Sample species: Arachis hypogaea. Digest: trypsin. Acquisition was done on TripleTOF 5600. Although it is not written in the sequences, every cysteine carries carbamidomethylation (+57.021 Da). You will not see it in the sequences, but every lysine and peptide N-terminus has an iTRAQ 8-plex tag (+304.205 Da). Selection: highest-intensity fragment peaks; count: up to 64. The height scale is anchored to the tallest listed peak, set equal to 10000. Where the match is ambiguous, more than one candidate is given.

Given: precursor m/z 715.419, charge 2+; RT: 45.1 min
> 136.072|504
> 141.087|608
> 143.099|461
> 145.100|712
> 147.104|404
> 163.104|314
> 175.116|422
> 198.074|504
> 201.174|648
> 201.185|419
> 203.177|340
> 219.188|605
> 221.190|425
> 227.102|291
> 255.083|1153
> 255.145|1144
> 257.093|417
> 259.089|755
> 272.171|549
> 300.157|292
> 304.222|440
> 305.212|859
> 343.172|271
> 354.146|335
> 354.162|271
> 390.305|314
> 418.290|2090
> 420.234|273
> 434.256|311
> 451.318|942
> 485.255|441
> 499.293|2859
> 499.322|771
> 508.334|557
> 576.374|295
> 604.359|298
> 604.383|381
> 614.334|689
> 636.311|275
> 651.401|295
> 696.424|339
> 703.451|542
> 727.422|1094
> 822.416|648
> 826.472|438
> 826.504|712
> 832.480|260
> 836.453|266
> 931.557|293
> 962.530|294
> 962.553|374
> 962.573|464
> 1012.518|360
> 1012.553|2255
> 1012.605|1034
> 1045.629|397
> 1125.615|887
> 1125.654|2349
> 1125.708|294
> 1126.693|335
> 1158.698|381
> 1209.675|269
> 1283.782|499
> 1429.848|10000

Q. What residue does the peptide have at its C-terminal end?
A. Arginine, written R.

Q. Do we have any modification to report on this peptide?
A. None.

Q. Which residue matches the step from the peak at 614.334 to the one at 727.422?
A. The residue matching the gap of 113.088 is leucine or isoleucine (L/I), residue mass 113.084.

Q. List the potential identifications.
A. IWVLDGGLPR
Confidence in the match: 99%
Alternative assignments: n/a

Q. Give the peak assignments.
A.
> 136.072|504 [n/a]
> 141.087|608 [n/a]
> 143.099|461 [n/a]
> 145.100|712 [n/a]
> 147.104|404 [n/a]
> 163.104|314 [n/a]
> 175.116|422 [y1]
> 198.074|504 [n/a]
> 201.174|648 [n/a]
> 201.185|419 [n/a]
> 203.177|340 [n/a]
> 219.188|605 [n/a]
> 221.190|425 [n/a]
> 227.102|291 [n/a]
> 255.083|1153 [n/a]
> 255.145|1144 [y2-NH3]
> 257.093|417 [n/a]
> 259.089|755 [n/a]
> 272.171|549 [y2]
> 300.157|292 [n/a]
> 304.222|440 [n/a]
> 305.212|859 [intact tag]
> 343.172|271 [n/a]
> 354.146|335 [n/a]
> 354.162|271 [n/a]
> 390.305|314 [a1]
> 418.290|2090 [b1]
> 420.234|273 [n/a]
> 434.256|311 [n/a]
> 451.318|942 [n/a]
> 485.255|441 [n/a]
> 499.293|2859 [y5]
> 499.322|771 [n/a]
> 508.334|557 [n/a]
> 576.374|295 [a2]
> 604.359|298 [n/a]
> 604.383|381 [b2]
> 614.334|689 [y6]
> 636.311|275 [n/a]
> 651.401|295 [n/a]
> 696.424|339 [n/a]
> 703.451|542 [b3]
> 727.422|1094 [y7]
> 822.416|648 [n/a]
> 826.472|438 [y8]
> 826.504|712 [n/a]
> 832.480|260 [n/a]
> 836.453|266 [n/a]
> 931.557|293 [b5]
> 962.530|294 [n/a]
> 962.553|374 [n/a]
> 962.573|464 [n/a]
> 1012.518|360 [n/a]
> 1012.553|2255 [y9]
> 1012.605|1034 [n/a]
> 1045.629|397 [n/a]
> 1125.615|887 [n/a]
> 1125.654|2349 [n/a]
> 1125.708|294 [n/a]
> 1126.693|335 [n/a]
> 1158.698|381 [b8]
> 1209.675|269 [n/a]
> 1283.782|499 [n/a]
> 1429.848|10000 [precursor]

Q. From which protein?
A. Sulfurtransferase (Ahy_B08g090687, A0A444Y0H7), residues 190 to 199 (shared; other genes: 1).